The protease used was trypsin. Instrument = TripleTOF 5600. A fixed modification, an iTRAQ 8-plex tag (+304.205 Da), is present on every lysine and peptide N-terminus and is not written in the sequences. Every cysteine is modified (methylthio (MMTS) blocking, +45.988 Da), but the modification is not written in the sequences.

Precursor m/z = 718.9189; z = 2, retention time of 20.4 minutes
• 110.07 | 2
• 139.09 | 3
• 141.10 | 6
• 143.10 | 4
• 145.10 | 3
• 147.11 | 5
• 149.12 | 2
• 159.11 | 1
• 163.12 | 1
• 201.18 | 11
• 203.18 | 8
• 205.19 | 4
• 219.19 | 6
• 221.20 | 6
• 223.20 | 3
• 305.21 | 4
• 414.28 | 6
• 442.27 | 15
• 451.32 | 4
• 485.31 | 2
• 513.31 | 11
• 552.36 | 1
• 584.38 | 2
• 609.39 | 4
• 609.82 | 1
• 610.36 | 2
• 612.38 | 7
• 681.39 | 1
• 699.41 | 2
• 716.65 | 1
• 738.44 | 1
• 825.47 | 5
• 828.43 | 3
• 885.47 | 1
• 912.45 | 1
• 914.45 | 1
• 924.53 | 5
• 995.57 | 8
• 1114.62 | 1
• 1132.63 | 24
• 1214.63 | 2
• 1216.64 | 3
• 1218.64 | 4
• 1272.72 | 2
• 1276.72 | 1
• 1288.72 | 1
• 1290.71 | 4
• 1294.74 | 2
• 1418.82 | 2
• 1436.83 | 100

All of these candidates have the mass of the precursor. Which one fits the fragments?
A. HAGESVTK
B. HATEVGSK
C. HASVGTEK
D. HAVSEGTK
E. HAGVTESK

Select D (HAVSEGTK). For the b and y ions, the match counts are 7 for A, 5 for B, 7 for C, 12 for D and 5 for E.

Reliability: 0.99
Labelled peaks:
* 1436.83 = p+
* 442.27 = b1+
* 513.31 = b2+
* 995.57 = y7+
* 612.38 = b3+
* 414.28 = a1+
* 825.47 = y5+
* 924.53 = y6+
* 609.39 = y3+
* 305.21 = intact tag
* 451.32 = y1+
* 485.31 = a2+
* 584.38 = a3+
* 110.07 = immonium H
* 699.41 = b4+
* 552.36 = y2+
* 681.39 = b4-H2O+
* 738.44 = y4+
* 885.47 = b6+